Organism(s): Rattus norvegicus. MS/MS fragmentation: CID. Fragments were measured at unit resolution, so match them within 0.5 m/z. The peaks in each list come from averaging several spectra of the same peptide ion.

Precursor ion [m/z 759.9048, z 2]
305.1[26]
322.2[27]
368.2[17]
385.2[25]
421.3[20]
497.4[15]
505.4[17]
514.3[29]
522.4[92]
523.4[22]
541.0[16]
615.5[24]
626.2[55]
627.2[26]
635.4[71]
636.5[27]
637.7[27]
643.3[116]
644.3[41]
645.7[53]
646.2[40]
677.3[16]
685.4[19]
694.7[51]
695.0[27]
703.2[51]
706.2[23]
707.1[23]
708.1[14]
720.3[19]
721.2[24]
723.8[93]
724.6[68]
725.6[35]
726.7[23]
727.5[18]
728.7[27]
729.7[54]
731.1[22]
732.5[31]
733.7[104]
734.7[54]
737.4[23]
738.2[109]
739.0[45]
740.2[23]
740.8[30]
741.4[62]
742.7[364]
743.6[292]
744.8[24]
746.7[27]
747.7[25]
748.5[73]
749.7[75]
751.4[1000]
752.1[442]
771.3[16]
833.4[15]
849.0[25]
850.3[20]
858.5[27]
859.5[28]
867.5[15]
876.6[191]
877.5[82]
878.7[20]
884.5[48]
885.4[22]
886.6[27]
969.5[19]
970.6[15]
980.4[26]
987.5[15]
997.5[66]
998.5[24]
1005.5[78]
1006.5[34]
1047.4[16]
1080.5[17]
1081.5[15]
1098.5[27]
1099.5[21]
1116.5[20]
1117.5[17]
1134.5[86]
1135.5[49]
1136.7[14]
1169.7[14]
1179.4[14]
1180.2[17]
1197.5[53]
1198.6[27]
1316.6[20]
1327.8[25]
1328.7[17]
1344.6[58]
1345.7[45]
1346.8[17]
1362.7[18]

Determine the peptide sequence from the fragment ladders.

Neutral precursor mass: 1517.795 Da, from m/z 759.9048 at charge 2+.

y series (read from the C-terminus; start 19.018, water plus a proton):
y2 322.2: +303.2 = possibly F + R, or M(+15.99) + R
y3 421.3: +99.1 = V
y4 522.4: +101.1 = T
y5 635.4: +113.0 = L/I
y6 748.5: +113.1 = L/I
y7 876.6: +128.1 = K/Q
y8 1005.5: +128.9 = E
y9 1134.5: +129.0 = E
From the last y ion up to MH+: 384.3 = an unread stretch

Stepping through the b ions from the N-terminus, beginning from a proton (1.007):
b? 385.2: +384.2 = an unread stretch
b? 514.3: +129.1 = E
b? 643.3: +129.0 = E
b? 884.5: +241.2 = possibly K/Q + L/I
b? 997.5: +113.0 = L/I
b? 1098.5: +101.0 = T
b? 1197.5: +99.0 = V
b? 1344.6: +147.1 = F
Final b -> MH+ less water: 156.2 = R

Result: <gap 384.2>EE(K/Q)LLTVFR, incomplete where a mass is shown. Read L as L or I.

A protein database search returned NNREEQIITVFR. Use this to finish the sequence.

NNR weighs 384.187, for the gap of 384.2.
Calculated mass 1517.795 Da; observed 1517.795 Da.

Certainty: 0.99
Fragment ions:
y2 322.2
y3 421.3
y4 522.4
y5 635.4
y6 748.5
y7 876.6
y8 1005.5
y9 1134.5
b3 385.2
b4 514.3
b5 643.3
b7 884.5
b8 997.5
b9 1098.5
b10 1197.5
b11 1344.6
y2-NH3 305.1
y7-H2O 858.5
y7-NH3 859.5
b5-NH3 626.2
b8-NH3 980.4
b11-NH3 1327.8
y4 M+1 523.4
b5-NH3 M+1 627.2
y5 M+1 636.5
b5 M+1 644.3
y7 M+1 877.5
b7 M+1 885.4
b8 M+1 998.5
y8 M+1 1006.5
b9 M+1 1099.5
y9 M+1 1135.5
b10 M+1 1198.6
b11-NH3 M+1 1328.7
b11 M+1 1345.7